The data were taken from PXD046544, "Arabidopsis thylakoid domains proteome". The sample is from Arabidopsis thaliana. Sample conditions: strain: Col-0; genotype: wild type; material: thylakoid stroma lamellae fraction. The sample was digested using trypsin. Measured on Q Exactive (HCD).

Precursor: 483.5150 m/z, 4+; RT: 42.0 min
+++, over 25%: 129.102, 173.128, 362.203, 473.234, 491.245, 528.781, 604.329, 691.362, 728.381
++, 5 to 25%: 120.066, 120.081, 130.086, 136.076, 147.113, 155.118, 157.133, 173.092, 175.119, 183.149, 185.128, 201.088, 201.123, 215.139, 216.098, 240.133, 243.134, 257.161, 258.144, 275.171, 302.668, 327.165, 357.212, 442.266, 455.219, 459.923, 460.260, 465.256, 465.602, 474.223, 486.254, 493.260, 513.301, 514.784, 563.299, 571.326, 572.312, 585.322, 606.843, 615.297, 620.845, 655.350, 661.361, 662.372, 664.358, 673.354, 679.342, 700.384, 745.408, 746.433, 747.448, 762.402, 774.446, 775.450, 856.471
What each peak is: {"147.11": "y1+ +K", "275.17": "y2+ +Q", "362.20": "y3+ +S", "491.25": "y4+ +E", "604.33": "y5+ +L", "302.67": "y5++", "691.36": "y6+ +S", "762.40": "y7+ +A", "357.21": "b3+ +KVE", "486.25": "b4+ +E", "615.30": "b5+ +E", "728.38": "b6+ +L", "856.47": "b7+ +K", "493.26": "b8++ +E", "528.78": "b9++ +A", "585.32": "b10++ +L", "620.85": "b11++ +A", "664.36": "b12++ +S", "129.10": "y1-H2O+", "130.09": "y1-NH3+", "257.16": "y2-H2O+", "258.14": "y2-NH3+", "173.09": "y3-NH3++", "473.23": "y4-H2O+", "474.22": "y4-NH3+", "673.35": "y6-H2O+", "655.35": "b12-H2O++", "700.38": "a6+", "157.13": "int AL-CO", "173.13": "int SL-CO", "185.13": "int AL", "201.09": "int EA", "201.12": "int SL", "215.14": "int EL-CO", "216.10": "int SQ", "243.13": "int EL", "442.27": "int LKEA"}
Potential peptides:
#1 KVEEELKEALASLESQK (99%)
Modified residues: none; Elemental formula: C83H143N21O31; Monoisotopic mass: 1930.0259 Da; Precursor mass error: +2.6 ppm; Backbone bonds with an ion: 14 of 16; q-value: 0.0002; Measured neutral mass: 1930.031 Da; Stretches of unproven order: K1-E3